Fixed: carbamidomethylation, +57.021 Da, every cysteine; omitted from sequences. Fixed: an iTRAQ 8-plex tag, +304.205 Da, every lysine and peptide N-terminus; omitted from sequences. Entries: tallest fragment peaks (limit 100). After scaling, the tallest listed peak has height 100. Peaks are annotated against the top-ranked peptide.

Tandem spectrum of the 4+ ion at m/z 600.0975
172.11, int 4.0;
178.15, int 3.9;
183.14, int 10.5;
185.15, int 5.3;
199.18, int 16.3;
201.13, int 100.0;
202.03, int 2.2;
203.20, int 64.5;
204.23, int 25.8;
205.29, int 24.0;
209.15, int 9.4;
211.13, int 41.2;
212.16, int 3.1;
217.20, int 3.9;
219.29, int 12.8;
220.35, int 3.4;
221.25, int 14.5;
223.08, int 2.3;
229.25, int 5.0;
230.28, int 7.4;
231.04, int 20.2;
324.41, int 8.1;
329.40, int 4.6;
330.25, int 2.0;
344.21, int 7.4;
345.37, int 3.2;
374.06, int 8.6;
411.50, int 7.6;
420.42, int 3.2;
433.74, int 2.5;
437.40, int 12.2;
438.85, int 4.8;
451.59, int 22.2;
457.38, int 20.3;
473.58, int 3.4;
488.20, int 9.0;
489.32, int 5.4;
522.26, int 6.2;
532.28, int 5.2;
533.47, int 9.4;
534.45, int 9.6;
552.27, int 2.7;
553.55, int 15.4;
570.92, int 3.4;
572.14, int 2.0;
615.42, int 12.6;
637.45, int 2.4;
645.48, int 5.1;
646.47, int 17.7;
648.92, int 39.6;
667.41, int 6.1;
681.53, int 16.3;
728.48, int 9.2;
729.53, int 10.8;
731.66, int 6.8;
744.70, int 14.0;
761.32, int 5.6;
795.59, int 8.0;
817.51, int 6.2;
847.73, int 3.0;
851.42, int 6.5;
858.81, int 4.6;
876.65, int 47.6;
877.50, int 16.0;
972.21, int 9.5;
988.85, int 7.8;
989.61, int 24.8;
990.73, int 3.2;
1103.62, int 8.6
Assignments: 451.59 -> y_1 +K; 681.53 -> y_3 +ET; 420.42 -> b_1 +D; 533.47 -> b_2 +L; 646.47 -> b_3 +L; 534.45 -> y_2-H2O; 876.65 -> y_12++ or b_5; 989.61 -> b_6 or y_14++
Rank 1: DLLDDILPLLYQETK (almost certain)
Elemental formula: C96[13C]14H181N23[15N]2O33 | Explained intensity: 18% | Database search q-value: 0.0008 | Protein match: Cullin-associated NEDD8-dissociated protein 2 (Cand2, Q9R0L4) | Position in protein: 1085-1099 | Measured neutral mass: 2396.361 Da | Residues the ladder does not order: D4-Q12, E13-T14

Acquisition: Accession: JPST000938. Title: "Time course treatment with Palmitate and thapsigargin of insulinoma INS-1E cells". The sample was obtained from Rattus rattus. Conditions of this sample: material: INS-1E insulinoma cells; strain: INS-1E. The proteins had been digested by trypsin. Data were collected with CID fragmentation on LTQ Orbitrap Velos. Expect fragment mass errors of up to 0.5 m/z.